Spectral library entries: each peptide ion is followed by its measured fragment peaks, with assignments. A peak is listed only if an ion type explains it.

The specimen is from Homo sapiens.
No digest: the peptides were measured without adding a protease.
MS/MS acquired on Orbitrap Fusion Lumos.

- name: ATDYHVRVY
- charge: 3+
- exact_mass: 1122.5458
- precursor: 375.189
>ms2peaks
110.072:11 (immonium H)
136.076:15 (immonium Y)
145.098:6 (a2)
173.093:2 (b2)
182.082:3 (y1)
189.088:4 (int TD-CO)
209.141:1 (int HV-CO)
217.083:6 (int TD)
237.135:1 (int HV)
256.178:1 (int VR)
273.136:3 (int YH-CO)
281.151:1 (y2)
301.131:6 (int YH)
393.237:3 (int HVR)
400.200:1 (int YHV)
416.158:4 (int DYH)
437.252:14 (y3)
517.206:3 (int TDYH)
536.321:47 (y4)
556.301:4 (int YHVR)
656.354:2 (y5-NH3)
673.380:100 (y5)
819.418:2 (y6-NH3)
836.444:42 (y6)
933.463:1 (y7-H2O)
951.471:22 (y7)
1034.509:5 (y8-H2O)
1052.519:14 (y8)
Confidence: almost certain, 99%

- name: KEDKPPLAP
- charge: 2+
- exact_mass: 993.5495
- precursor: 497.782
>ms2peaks
116.071:34 (y1)
187.108:17 (y2)
240.135:3 (b2-H2O)
241.119:1 (b2-NH3)
299.664:2 (b5^2+)
308.198:1 (int PPL)
348.191:2 (b6^2+)
373.173:3 (b3)
379.235:4 (y4-H2O)
396.220:2 (b7-NH3^2+)
397.246:2 (y4)
431.246:1 (b8-H2O^2+)
488.778:1 (p-H2O^2+)
494.299:10 (y5)
501.268:6 (b4)
598.322:2 (b5)
622.392:1 (y6)
667.379:5 (a6)
695.377:1 (b6)
737.422:11 (y7)
780.464:16 (a7)
791.427:1 (b7-NH3)
808.459:33 (b7)
848.454:1 (y8-H2O)
851.501:85 (a8)
861.485:2 (b8-H2O)
862.470:14 (b8-NH3)
866.464:17 (y8)
879.496:100 (b8)
994.560:91 (p)
Confidence: almost certain, 99%